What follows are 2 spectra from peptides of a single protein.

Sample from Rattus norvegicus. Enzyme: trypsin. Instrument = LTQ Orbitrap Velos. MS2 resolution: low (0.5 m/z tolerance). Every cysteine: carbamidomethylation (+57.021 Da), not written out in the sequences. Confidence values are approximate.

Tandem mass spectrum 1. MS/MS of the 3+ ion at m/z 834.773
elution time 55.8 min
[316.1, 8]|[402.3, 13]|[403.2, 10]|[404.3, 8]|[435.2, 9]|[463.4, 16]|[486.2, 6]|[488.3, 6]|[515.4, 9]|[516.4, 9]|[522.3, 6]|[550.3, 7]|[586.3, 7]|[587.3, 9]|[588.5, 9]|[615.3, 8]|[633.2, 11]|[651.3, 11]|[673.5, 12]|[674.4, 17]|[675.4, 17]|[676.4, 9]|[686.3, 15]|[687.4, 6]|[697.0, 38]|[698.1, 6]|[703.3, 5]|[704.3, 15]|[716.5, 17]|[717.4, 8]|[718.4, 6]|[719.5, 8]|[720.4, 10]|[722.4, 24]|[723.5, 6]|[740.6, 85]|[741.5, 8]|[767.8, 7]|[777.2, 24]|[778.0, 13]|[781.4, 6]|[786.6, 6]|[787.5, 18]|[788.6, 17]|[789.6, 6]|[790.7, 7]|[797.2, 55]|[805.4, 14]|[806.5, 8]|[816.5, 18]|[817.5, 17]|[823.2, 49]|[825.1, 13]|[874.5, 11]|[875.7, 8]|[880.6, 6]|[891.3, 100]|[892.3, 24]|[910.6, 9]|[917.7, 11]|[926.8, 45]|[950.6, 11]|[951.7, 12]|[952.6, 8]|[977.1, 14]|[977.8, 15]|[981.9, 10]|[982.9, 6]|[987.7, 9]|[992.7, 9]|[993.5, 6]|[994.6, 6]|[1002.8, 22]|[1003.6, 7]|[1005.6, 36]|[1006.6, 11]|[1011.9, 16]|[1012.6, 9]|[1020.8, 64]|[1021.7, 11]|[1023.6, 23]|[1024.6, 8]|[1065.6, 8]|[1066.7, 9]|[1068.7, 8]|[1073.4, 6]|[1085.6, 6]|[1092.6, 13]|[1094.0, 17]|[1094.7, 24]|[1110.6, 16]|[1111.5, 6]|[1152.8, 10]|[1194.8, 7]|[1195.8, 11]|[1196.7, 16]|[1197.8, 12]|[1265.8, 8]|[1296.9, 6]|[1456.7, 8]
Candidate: SDLFSTATSLSPFYLRPPSFLR, probability 99%
Peak annotations: {"316.1": "b3", "435.2": "y3 or a4", "463.4": "b4", "550.3": "b5", "651.3": "b6", "697.0": "y11(2+)", "704.3": "b7-H2O", "716.5": "y6", "717.4": "y6+i", "722.4": "b7", "723.5": "b7+i", "740.6": "y12(2+)", "797.2": "y13(2+)", "805.4": "b8-H2O", "806.5": "b8-H2O+i", "891.3": "y15(2+)", "910.6": "b9", "926.8": "y16(2+)", "977.1": "y17(2+)", "1005.6": "b10-H2O", "1006.6": "b10-H2O+i", "1020.8": "y18(2+)", "1023.6": "b10", "1024.6": "b10+i", "1092.6": "b11-H2O", "1094.0": "y19(2+)", "1110.6": "b11", "1111.5": "b11+i"}

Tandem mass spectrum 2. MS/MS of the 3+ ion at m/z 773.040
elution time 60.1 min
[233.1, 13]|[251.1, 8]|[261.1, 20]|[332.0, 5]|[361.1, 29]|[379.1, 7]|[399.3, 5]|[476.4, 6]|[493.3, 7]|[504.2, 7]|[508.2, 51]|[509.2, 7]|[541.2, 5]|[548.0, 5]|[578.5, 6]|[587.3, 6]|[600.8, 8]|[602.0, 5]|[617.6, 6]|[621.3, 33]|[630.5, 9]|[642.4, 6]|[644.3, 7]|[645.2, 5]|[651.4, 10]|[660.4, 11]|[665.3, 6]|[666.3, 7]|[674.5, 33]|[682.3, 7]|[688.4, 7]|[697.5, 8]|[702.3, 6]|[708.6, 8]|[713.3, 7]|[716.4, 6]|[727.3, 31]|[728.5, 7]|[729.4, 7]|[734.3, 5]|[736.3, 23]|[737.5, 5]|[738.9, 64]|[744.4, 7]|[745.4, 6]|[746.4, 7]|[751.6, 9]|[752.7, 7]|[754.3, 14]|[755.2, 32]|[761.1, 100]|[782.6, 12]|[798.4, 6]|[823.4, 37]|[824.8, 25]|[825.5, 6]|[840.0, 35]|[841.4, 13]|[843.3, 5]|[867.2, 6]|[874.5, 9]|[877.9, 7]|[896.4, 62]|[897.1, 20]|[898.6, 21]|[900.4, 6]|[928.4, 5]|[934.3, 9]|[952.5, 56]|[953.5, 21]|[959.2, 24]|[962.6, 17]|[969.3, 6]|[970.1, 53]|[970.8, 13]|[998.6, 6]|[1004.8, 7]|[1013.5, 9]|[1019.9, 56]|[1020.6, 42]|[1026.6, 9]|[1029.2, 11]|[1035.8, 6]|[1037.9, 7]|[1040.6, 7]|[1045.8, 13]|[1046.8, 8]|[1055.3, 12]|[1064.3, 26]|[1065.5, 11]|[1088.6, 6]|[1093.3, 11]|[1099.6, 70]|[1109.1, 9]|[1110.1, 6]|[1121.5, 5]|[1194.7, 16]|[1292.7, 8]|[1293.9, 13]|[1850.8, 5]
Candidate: LFDQFFGEHLLESDLFSTAT, probability 99%
Peak annotations: {"233.1": "a2", "261.1": "b2", "361.1": "y4-H2O", "379.1": "y4", "504.2": "b4", "621.3": "y6-H2O", "651.4": "b5", "674.5": "b11(2+)", "736.3": "y7-H2O", "737.5": "y7-H2O+i", "738.9": "b12(2+)", "751.6": "y14-H2O(2+)", "754.3": "y7", "782.6": "b13(2+)", "798.4": "b6", "840.0": "b14(2+)", "841.4": "y8", "896.4": "b15(2+)", "898.6": "y16-H2O(2+)", "952.5": "y9-H2O", "953.5": "y9-H2O+i", "962.6": "y17-H2O(2+)", "970.1": "b16(2+)", "1013.5": "b17(2+)", "1019.9": "y18-H2O(2+)", "1029.2": "y18(2+)", "1064.3": "b18(2+)", "1099.6": "b19(2+)", "1121.5": "b9"}

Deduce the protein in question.
Alpha-crystallin B chain (Cryab, P23928).

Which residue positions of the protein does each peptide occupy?
LFDQFFGEHLLESDLFSTAT (23-42), SDLFSTATSLSPFYLRPPSFLR (35-56).

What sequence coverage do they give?
34 of its 175 residues (19%).